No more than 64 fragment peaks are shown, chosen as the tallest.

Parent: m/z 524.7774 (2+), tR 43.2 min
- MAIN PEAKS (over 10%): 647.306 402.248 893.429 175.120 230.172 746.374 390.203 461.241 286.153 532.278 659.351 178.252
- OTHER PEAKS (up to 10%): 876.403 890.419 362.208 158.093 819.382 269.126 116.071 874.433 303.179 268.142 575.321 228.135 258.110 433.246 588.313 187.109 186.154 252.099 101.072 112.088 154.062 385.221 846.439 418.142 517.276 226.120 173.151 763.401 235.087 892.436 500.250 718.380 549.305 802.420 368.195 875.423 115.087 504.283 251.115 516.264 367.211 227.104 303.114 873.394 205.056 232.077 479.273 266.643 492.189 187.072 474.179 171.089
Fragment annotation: 175.120 y1, 303.179 y2, 402.248 y3, 517.276 y4, 588.313 y5, 659.351 y6, 390.203 b1, 461.241 b2, 532.278 b3, 647.306 b4, 746.374 b5, 874.433 b6, 158.093 y1-NH3, 286.153 y2-NH3, 385.221 y3-NH3, 500.250 y4-NH3, 362.208 a1, 433.246 a2, 504.283 a3, 718.380 a5, 846.439 a6, 516.264 prec-NH3++, 187.072 internal AD, 228.135 internal VQ, 258.110 internal AAD, 101.072 imm Q, 112.088 imm R-NH3, 230.172 tag ion
Rank 1: (tmt)-C(cam)AADVQR (confident, 99%)
Explained intensity: 68%
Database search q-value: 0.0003
Taxon: Desulfitobacterium hafniense
Precursor neutral mass: 1047.540 Da
Cleavage: one end was not made by the enzyme
Order not fixed by the main ion series: none

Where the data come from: The sample originates from Desulfitobacterium hafniense DCB-2. Experimental condition: strain: DCB-2; material: cells; extract: OFF-Gel peptide fraction; fraction: 07. Enzyme used for proteolysis: trypsin. Precursors were fragmented using HCD; instrument: Orbitrap Fusion Lumos.